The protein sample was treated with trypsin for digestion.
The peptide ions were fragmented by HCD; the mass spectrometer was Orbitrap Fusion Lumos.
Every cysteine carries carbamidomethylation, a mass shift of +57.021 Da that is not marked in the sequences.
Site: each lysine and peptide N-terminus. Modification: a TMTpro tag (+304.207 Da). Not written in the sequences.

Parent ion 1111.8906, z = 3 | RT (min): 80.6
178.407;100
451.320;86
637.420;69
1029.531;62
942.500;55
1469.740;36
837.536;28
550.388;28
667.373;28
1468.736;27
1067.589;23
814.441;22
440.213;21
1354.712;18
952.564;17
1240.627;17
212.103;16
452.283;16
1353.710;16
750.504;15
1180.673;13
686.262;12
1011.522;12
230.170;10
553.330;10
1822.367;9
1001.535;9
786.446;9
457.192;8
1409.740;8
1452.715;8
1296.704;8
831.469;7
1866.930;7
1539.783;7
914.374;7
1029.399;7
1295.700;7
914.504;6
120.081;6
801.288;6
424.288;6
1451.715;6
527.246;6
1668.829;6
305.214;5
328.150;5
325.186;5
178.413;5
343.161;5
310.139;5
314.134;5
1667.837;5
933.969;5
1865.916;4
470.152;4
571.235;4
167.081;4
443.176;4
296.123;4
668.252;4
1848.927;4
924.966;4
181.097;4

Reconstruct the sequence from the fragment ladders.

The precursor has m/z 1111.8906 and charge 3+, which gives a neutral mass of 3332.650 Da.

In the y series, reading runs from the C-terminus and begins at water plus a proton (19.018):
y1 451.320: +432.302 = K(+304.21)
y2 550.388: +99.068 = V
y3 637.420: +87.032 = S
y4 750.504: +113.084 = L/I
y5 837.536: +87.032 = S
y6 952.564: +115.028 = D
y7 1067.589: +115.025 = D
y8 1180.673: +113.084 = L/I
y9 1295.700: +115.027 = D
y10 1409.740: +114.040 = N
y12 1667.837: +258.097 = a gap consistent with E + E
Mass difference, last y ion to MH+: 1665.82 = residues left unassigned

b ladder, read from the N-terminal end, beginning with a proton (1.007):
b1 452.283: +451.276 = F with the terminal +304.21
b2 553.330: +101.047 = T
b3 667.373: +114.043 = N
b4 814.441: +147.068 = F
b5 942.500: +128.059 = Q
b6 1029.531: +87.031 = S
b8 1240.627: +211.096 = a gap consistent with N + P
b9 1353.710: +113.083 = L/I
b10 1468.736: +115.026 = D

Across the two ladders, b 1468.736 to the complement of y 1667.837: 198.09 = a gap consistent with P + T

Result: FTNFQS<gap 211.096>LD<gap 198.09><gap 258.097>NDLDDSLSVK, incomplete where a mass is shown. Each L may be isoleucine.

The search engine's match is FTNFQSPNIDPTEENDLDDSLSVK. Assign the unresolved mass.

PN weighs 211.096, for the gap of 211.096.
PT weighs 198.100, for the gap of 198.09.
EE weighs 258.085, for the gap of 258.097.
The whole peptide comes to 3332.655 Da, against 3332.650 measured.

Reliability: 0.99
Ions assigned: 451.32 y1 | 550.39 y2 | 637.42 y3 | 750.50 y4 | 837.54 y5 | 952.56 y6 | 1067.59 y7 | 1180.67 y8 | 1295.70 y9 | 1409.74 y10 | 1667.84 y12 | 1865.92 y14 | 452.28 b1 | 553.33 b2 | 667.37 b3 | 814.44 b4 | 942.50 b5 | 1029.53 b6 | 1240.63 b8 | 1353.71 b9 | 1468.74 b10 | 1011.52 b6-H2O | 1451.72 b10-NH3 | 424.29 a1 | 786.45 a4 | 914.50 a5 | 1001.54 a6 | 212.10 PN internal | 296.12 DPT-H2O internal | 310.14 PTE-H2O internal | 314.13 DPT internal | 325.19 PNI internal | 328.15 PTE internal | 343.16 NID internal | 440.21 PNID internal | 443.18 DPTE internal | 457.19 PTEE internal | 571.24 PTEEN internal | 686.26 PTEEND internal | 120.08 imm. F | 305.21 intact tag | 1296.70 y9 iso1 | 1354.71 b9 iso1 | 1452.72 b10-NH3 iso1 | 1469.74 b10 iso1 | 1668.83 y12 iso1 | 1866.93 y14 iso1